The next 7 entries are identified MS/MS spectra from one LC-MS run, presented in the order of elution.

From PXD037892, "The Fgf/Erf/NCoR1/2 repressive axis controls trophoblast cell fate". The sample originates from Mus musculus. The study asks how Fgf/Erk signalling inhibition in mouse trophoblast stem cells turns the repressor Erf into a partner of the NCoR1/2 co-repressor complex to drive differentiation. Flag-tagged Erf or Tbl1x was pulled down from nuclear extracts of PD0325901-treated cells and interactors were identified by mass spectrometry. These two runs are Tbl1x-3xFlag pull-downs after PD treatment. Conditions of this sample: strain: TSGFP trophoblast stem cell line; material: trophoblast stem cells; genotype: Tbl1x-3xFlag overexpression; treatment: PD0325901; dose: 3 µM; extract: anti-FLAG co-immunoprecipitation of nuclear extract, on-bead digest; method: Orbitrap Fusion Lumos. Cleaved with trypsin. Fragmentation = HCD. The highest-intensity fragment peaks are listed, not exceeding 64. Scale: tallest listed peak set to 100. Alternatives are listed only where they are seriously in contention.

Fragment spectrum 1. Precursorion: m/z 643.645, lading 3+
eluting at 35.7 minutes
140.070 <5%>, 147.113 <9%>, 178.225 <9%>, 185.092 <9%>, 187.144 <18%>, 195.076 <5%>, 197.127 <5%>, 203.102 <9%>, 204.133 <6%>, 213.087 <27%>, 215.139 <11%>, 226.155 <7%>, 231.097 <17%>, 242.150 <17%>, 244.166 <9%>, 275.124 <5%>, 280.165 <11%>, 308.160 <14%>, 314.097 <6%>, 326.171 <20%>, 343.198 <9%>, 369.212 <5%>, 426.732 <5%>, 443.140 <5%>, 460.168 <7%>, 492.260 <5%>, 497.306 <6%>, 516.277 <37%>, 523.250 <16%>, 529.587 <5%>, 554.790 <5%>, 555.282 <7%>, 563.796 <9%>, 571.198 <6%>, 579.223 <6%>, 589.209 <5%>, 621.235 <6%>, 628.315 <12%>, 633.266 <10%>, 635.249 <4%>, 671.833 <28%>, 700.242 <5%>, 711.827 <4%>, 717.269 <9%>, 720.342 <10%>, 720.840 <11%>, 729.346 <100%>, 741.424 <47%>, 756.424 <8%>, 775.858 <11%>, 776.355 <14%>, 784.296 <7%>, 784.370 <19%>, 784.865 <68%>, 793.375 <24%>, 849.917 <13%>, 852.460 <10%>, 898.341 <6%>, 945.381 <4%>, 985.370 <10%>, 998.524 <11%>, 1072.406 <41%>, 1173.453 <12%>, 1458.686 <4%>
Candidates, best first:
1. ETLQN[Deamidated]SEQEQPKPNTGK, probability 98%
Mods: deamidation on N5; Protein's organism: Mus musculus; Order not fixed by the main ion series: E1-T2, E9-Q10, P11-K12, P13-T15
Fragment matches: 147.113 [y1 +K], 204.133 [y2 +G], 516.277 [y5 +PNT], 741.424 [y7 +PK], 998.524 [y9 +EQ], 563.796 [y10²⁺ +Q], 628.315 [y11²⁺ +E], 671.833 [y12²⁺ +S], 729.346 [y13²⁺ +N[Deamidated]], 793.375 [y14²⁺ +Q], 849.917 [y15²⁺ +L], 231.097 [b2 +ET], 852.460 [y8-NH3], 426.732 [y8-NH3²⁺], 554.790 [y10-H2O²⁺], 555.282 [y10-NH3²⁺], 720.342 [y13-H2O²⁺], 720.840 [y13-NH3²⁺], 784.370 [y14-H2O²⁺], 784.865 [y14-NH3²⁺], 213.087 [b2-H2O], 326.171 [b3-H2O], 203.102 [a2], 187.144 [internal-TL-CO], 197.127 [internal-TL-H2O], 215.139 [internal-TL], 226.155 [internal-PK], 242.150 [internal-LQ], 343.198 [internal-TLQ], 460.168 [internal-QN[Deamidated]SE]

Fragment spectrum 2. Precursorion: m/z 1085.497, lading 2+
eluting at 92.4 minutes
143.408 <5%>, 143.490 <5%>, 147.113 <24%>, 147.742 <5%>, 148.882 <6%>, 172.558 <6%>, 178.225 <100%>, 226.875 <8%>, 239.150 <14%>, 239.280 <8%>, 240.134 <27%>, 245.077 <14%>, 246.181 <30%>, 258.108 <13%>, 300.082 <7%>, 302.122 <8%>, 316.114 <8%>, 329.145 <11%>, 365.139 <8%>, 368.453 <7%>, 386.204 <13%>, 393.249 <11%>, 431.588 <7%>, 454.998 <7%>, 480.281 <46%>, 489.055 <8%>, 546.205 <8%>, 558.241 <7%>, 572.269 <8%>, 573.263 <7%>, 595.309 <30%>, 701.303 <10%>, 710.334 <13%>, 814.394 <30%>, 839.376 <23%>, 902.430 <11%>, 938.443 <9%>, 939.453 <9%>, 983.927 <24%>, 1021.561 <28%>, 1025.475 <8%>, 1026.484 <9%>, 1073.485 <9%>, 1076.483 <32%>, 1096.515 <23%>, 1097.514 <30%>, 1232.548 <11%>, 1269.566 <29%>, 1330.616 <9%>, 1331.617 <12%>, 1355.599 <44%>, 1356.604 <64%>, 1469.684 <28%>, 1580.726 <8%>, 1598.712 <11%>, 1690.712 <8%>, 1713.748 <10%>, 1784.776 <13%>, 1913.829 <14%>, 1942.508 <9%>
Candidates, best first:
1. KQEADELSGDASVEDDSFVK picked at isotope +1, probability 99%
Mods: none; Protein's organism: Mus musculus; Order not fixed by the main ion series: K1-E3, A4-D5, S8-D10
Fragment matches: 147.113 [y1 +K], 246.181 [y2 +V], 393.249 [y3 +F], 480.281 [y4 +S], 595.309 [y5 +D], 710.334 [y6 +D], 839.376 [y7 +E], 938.443 [y8 +V], 1025.475 [y9 +S], 1096.515 [y10 +A], 1355.599 [y13 +SGD], 386.204 [b3 +KQE], 572.269 [b5 +AD], 701.303 [b6 +E], 814.394 [b7 +L], 1073.485 [b10 +SGD], 1330.616 [b13 +ASV], 239.150 [b2-H2O], 240.134 [b2-NH3], 1076.483 [precursor-NH3²⁺], 245.077 [internal-DE], 258.108 [internal-QE], 316.114 [internal-EAD], 329.145 [internal-QEA], 939.453 [y8 M+1], 1026.484 [y9 M+1], 1097.514 [y10 M+1], 1331.617 [b13 M+1], 1356.604 [y13 M+1]

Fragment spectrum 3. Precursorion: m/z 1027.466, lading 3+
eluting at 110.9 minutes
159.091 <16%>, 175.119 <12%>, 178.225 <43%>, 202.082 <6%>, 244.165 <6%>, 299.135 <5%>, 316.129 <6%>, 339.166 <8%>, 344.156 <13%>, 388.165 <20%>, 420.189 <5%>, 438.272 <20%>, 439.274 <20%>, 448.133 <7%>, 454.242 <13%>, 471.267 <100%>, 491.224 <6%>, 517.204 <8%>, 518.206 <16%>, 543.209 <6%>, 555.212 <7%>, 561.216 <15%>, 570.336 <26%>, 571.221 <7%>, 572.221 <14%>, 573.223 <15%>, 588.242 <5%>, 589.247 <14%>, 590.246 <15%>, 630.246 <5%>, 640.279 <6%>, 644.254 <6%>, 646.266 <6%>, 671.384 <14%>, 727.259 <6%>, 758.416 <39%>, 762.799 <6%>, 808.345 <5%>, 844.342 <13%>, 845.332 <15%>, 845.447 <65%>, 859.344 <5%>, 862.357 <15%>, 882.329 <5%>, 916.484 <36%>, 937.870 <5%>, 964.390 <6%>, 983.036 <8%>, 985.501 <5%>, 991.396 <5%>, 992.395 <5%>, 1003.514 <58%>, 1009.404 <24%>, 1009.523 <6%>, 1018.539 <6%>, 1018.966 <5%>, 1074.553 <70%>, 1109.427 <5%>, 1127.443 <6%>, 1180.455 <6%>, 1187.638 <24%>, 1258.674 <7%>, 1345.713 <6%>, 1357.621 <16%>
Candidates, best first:
1. AGC[Methylthio]STITDSSSAASTSSSSSAIASASSTVPAGAR picked at isotope +1, probability 90%
Mods: methylthio (MMTS) blocking on C3; Protein's organism: Mus musculus; Order not fixed by the main ion series: A1-S9, S10-A12, A13-S19, P30-A33
Fragment matches: 175.119 [y1 +R], 471.267 [y5], 570.336 [y6 +V], 671.384 [y7 +T], 758.416 [y8 +S], 845.447 [y9 +S], 916.484 [y10 +A], 1003.514 [y11 +S], 1074.553 [y12 +A], 1187.638 [y13 +I], 1258.674 [y14 +A], 1345.713 [y15 +S], 882.329 [b9], 1127.443 [b12 +SSA], 454.242 [y5-NH3], 985.501 [y11-H2O], 448.133 [b5-H2O], 561.216 [b6-H2O], 1109.427 [b12-H2O], 1180.455 [b13-H2O]

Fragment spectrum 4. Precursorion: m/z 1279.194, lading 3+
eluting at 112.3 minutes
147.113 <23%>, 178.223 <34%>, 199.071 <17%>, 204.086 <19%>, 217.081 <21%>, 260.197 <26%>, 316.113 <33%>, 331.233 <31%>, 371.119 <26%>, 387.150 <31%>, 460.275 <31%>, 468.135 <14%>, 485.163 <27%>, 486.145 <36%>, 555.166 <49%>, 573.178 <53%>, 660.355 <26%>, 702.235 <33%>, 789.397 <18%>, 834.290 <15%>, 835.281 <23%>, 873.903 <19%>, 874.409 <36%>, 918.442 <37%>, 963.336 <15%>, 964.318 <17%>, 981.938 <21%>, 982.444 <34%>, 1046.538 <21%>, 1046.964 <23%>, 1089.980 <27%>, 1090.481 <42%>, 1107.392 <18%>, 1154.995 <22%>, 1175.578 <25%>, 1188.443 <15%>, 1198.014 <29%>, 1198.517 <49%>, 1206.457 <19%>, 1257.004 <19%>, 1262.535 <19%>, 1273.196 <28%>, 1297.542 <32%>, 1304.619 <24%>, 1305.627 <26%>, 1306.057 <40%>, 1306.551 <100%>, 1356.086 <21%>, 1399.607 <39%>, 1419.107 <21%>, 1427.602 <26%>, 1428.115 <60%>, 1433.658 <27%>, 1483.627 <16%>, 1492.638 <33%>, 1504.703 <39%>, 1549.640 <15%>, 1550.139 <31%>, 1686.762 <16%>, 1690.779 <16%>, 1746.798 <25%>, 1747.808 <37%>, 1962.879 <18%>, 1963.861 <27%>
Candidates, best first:
1. QSGDDSFDEGSVSESESESEGGQAEEEKEEAEEALK picked at isotope +1, probability 99%
Mods: none; Protein's organism: Mus musculus; Order not fixed by the main ion series: Q1-F7, D8-E9, G10-V12, S15-E16, S17-E18, S19-E20, G21-Q23, A31-E32
Fragment matches: 147.113 [y1 +K], 260.197 [y2 +L], 331.233 [y3 +A], 460.275 [y4 +E], 660.355 [y6 +AE], 789.397 [y7 +E], 918.442 [y8 +E], 1046.538 [y9 +K], 1175.578 [y10 +E], 1304.619 [y11 +E], 1433.658 [y12 +E], 1504.703 [y13 +A], 1746.798 [y16 +GGQ], 873.903 [y16²⁺], 1962.879 [y18 +SE], 981.938 [y18²⁺], 1089.980 [y20²⁺ +SE], 1198.014 [y22²⁺ +SE], 1262.535 [y23²⁺ +E], 1306.057 [y24²⁺ +S], 1427.602 [y27²⁺ +GSV], 1549.640 [y29²⁺ +DE], 1297.542 [y24-NH3²⁺], 1419.107 [y27-NH3²⁺], 1483.627 [y28-NH3²⁺], 199.071 [b2-NH3], 371.119 [b4-NH3], 485.163 [b5-H2O], 486.145 [b5-NH3], 573.178 [b6-NH3], 834.290 [b8-H2O], 835.281 [b8-NH3], 963.336 [b9-H2O], 964.318 [b9-NH3], 1107.392 [b11-H2O], 1206.457 [b12-H2O], 217.081 [internal-SE], 874.409 [y16²⁺ M+1], 982.444 [y18²⁺ M+1], 1090.481 [y20²⁺ M+1], 1198.517 [y22²⁺ M+1], 1305.627 [y11 M+1], 1306.551 [y24²⁺ M+1], 1428.115 [y27²⁺ M+1], 1550.139 [y29²⁺ M+1], 1747.808 [y16 M+1]

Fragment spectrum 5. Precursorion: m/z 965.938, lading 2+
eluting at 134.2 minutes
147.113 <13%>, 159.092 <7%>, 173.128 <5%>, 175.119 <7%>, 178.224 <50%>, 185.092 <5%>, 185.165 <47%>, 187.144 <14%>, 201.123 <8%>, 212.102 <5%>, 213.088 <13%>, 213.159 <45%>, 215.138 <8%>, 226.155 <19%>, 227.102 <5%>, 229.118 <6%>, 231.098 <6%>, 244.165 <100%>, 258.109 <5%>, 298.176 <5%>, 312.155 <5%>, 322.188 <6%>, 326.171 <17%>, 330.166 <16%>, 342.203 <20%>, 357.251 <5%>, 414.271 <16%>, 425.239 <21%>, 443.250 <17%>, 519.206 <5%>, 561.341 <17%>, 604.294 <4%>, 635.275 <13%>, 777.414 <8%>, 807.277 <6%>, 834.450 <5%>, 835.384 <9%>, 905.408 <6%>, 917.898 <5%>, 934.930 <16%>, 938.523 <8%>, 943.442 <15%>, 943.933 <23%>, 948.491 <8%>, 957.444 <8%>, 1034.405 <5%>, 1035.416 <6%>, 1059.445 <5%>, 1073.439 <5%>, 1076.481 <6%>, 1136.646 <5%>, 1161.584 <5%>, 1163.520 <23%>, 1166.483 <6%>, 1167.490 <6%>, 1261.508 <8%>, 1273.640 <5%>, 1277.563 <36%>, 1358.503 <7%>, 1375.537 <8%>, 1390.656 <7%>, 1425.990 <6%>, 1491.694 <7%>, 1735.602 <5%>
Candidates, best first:
1. IVETINSDS[Phospho]DSEFGIPK, probability 90%
Mods: phosphorylation on S9; Protein's organism: Mus musculus; Order not fixed by the main ion series: I1-V2, S7-D8, S9-D10, S11-E12
Fragment matches: 147.113 [y1 +K], 244.165 [y2 +P], 357.251 [y3 +I], 414.271 [y4 +G], 561.341 [y5 +F], 777.414 [y7 +SE], 1059.445 [y9 +S[Phospho]D], 1261.508 [y11 +SD], 1375.537 [y12 +N], 213.159 [b2 +IV], 342.203 [b3 +E], 443.250 [b4 +T], 226.155 [y2-H2O], 1076.481 [y10-H3PO4], 1163.520 [y11-H3PO4], 1277.563 [y12-H3PO4], 1358.503 [y12-NH3], 1390.656 [y13-H3PO4], 1491.694 [y14-H3PO4], 425.239 [b4-H2O], 185.165 [a2], 187.144 [internal-TI-CO], 201.123 [internal-VE-CO], 213.088 [internal-ET-H2O], 215.138 [internal-TI], 229.118 [internal-VE], 231.098 [internal-ET], 312.155 [internal-VET-H2O], 330.166 [internal-VET]

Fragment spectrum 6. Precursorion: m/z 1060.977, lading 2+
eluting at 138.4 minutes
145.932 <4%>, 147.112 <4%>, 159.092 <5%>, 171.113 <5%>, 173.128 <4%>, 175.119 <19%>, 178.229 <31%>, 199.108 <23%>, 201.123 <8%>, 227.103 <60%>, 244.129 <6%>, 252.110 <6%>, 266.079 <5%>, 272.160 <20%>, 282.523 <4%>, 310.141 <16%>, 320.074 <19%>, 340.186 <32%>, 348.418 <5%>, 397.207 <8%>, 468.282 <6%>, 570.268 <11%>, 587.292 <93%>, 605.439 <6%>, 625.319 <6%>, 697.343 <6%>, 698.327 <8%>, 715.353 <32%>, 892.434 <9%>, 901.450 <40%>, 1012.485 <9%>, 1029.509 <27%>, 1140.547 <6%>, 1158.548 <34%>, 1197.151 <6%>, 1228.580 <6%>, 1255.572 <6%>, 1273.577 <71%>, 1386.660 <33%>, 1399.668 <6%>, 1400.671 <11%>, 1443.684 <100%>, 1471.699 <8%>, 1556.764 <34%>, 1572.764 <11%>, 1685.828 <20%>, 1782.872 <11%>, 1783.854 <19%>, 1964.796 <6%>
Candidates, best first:
1. C[Methylthio]STPELGLDEQSVQPWER picked at isotope +1, probability 99%
Mods: methylthio (MMTS) blocking on C1; Protein's organism: Mus musculus; Order not fixed by the main ion series: C1-T3, P4-E5, S12-V13, P15-E17
Fragment matches: 175.119 [y1 +R], 587.292 [y4 +PWE], 715.353 [y5 +Q], 901.450 [y7 +SV], 1029.509 [y8 +Q], 1158.548 [y9 +E], 1273.577 [y10 +D], 1386.660 [y11 +L], 1443.684 [y12 +G], 1556.764 [y13 +L], 1782.872 [y15 +PE], 570.268 [y4-NH3], 697.343 [y5-H2O], 698.327 [y5-NH3], 1012.485 [y8-NH3], 1140.547 [y9-H2O], 1255.572 [y10-H2O], 320.074 [b3-H2O], 171.113 [internal-LG], 199.108 [internal-TP], 227.103 [internal-PE], 340.186 [internal-PEL], 397.207 [internal-PELG], 625.319 [internal-PELGLD], 159.092 [imm W]

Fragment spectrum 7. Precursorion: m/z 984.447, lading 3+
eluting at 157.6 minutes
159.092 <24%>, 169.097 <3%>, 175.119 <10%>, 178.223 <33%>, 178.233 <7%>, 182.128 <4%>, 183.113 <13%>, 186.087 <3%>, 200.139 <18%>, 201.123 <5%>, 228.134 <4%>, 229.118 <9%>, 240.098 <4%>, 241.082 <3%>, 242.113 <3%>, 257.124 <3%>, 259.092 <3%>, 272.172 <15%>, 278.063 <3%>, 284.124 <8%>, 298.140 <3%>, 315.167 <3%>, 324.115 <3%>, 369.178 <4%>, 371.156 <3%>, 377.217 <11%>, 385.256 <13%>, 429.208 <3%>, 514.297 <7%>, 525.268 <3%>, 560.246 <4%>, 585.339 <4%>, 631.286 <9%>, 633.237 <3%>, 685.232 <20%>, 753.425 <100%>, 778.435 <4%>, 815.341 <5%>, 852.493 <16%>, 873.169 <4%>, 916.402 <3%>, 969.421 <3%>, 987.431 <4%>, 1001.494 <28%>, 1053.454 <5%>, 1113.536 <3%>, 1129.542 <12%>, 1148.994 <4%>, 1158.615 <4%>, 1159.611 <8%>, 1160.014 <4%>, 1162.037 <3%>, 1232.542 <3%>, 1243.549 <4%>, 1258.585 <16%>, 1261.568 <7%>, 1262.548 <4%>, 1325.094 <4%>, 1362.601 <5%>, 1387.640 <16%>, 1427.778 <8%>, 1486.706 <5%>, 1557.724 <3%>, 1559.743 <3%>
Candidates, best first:
1. GTTEEDTVTAGQAMAVEEQC[Methylthio]VPAAELPR picked at isotope +2, probability 99%
Mods: methylthio (MMTS) blocking on C20; Protein's organism: Mus musculus; Order not fixed by the main ion series: G1-D6, T7-A13, P22-A23
Fragment matches: 175.119 [y1 +R], 272.172 [y2 +P], 385.256 [y3 +L], 514.297 [y4 +E], 585.339 [y5 +A], 753.425 [y7 +PA], 377.217 [y7²⁺], 852.493 [y8 +V], 1001.494 [y9 +C[Methylthio]], 1129.542 [y10 +Q], 1258.585 [y11 +E], 1387.640 [y12 +E], 1486.706 [y13 +V], 1557.724 [y14 +A], 633.237 [b6], 1261.568 [b13], 242.113 [b3-H2O], 371.156 [b4-H2O], 815.341 [b8-H2O], 987.431 [b10-H2O], 1243.549 [b13-H2O], 169.097 [internal-PA], 183.113 [internal-TV-H2O], 186.087 [internal-GQ], 201.123 [internal-TV], 229.118 [internal-VE], 241.082 [internal-EE-H2O], 257.124 [internal-AGQ], 259.092 [internal-EE], 278.063 [internal-QC[Methylthio]], 369.178 [internal-PAAE]